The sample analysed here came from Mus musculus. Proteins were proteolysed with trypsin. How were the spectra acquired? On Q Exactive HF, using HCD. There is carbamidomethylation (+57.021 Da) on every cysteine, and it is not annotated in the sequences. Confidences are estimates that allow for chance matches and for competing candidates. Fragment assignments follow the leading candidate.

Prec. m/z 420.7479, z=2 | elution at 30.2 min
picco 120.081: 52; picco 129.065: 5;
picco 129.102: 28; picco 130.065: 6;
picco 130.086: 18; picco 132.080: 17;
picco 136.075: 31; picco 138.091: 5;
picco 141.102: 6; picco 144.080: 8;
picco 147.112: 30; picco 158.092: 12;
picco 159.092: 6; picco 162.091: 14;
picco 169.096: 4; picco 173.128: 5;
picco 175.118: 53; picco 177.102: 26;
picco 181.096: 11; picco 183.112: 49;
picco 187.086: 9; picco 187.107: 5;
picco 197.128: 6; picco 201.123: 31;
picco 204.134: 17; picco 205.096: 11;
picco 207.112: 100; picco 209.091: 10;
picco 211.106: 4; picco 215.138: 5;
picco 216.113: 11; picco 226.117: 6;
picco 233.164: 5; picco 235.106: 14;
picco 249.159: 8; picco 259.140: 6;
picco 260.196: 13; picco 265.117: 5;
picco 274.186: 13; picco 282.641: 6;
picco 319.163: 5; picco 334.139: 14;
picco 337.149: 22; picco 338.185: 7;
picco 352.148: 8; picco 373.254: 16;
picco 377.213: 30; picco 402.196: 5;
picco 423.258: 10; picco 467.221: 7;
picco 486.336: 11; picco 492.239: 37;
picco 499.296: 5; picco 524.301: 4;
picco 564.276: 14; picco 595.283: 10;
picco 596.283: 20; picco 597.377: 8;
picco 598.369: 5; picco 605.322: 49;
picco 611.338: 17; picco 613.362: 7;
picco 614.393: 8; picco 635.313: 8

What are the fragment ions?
[(175.118, "y1"), (274.186, "y2"), (373.254, "y3"), (486.336, "y4"), (614.393, "y5"), (158.092, "y1-NH3"), (209.091, "b2-H2O"), (337.149, "b3-H2O")]

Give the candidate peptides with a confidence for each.
EPQLVVR
Confidence: 99%